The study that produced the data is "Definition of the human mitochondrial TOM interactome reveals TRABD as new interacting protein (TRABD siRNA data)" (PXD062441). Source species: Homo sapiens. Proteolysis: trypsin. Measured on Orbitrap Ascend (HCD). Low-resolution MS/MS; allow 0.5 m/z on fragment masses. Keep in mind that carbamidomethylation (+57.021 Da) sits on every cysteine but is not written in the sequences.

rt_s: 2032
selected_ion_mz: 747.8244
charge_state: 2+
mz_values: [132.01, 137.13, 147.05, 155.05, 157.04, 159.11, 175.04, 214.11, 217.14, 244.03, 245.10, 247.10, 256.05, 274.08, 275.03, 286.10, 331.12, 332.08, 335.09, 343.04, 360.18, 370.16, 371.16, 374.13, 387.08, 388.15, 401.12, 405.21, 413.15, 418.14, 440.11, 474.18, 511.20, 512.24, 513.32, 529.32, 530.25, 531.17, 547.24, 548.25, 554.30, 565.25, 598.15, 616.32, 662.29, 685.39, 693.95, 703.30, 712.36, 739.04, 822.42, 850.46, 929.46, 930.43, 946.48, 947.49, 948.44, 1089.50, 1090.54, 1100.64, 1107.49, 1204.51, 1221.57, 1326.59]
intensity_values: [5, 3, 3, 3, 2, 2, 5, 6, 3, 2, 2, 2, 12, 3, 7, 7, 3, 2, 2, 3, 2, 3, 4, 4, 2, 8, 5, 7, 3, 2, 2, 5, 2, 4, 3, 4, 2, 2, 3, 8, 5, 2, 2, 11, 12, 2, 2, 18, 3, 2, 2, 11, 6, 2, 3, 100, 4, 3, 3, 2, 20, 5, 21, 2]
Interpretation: SSVNCPFSSQDMK[+8.0142]
Confidence: very high, 99%
Other candidates: none
PTMs: a heavy SILAC label on K13
Formula: C54[13C]6H95N15[15N]2O23S2
Protein match: ATP-dependent RNA helicase A (DHX9, Q08211)
Position in protein: 1025-1037
Taxon: Homo sapiens
Observed mass: 1493.634 Da
Fragment assignments: {"y1-18": 137.13, "a2": 147.05, "y1": 155.05, "b2-18": 157.04, "b2": 175.04, "b3-18": 256.05, "b3": 274.08, "y2": 286.10, "a4": 360.18, "b4-18": 370.16, "b4-17": 371.16, "b4": 388.15, "y3": 401.12, "y4-18": 511.20, "y4-17": 512.24, "y4": 529.32, "b5-17": 531.17, "b5": 548.25, "y9(2+)": 554.30, "y5": 616.32, "y6-18": 685.39, "y6": 703.30, "y7": 850.46, "y8-18": 929.46, "y8": 947.49, "y9-18": 1089.50, "y9-17": 1090.54, "y9": 1107.49, "y10-17": 1204.51, "y10": 1221.57}